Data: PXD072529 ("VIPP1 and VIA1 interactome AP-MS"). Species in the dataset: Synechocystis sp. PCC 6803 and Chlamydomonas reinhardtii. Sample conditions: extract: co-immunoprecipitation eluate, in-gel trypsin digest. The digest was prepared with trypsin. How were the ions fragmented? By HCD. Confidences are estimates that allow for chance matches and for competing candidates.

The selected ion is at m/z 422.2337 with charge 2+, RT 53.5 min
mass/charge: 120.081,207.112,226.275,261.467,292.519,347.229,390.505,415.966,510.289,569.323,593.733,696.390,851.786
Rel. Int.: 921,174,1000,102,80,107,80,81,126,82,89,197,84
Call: FSVYTVK
Reliability: near certain, 98%
Other possibilities: none in contention
Monoisotopic mass: 842.4538 Da | Protein: Uncharacterized protein (CHLRE_10g439900v5, A0A2K3DAF7) | Position in protein: 232-238 | Species: Chlamydomonas reinhardtii | Order not fixed by the main ion series: S2-V3, T5-K7
Peak assignments: 120.081 Imm-F, 696.390 y6, 207.112 a2, 510.289 y4, 347.229 y3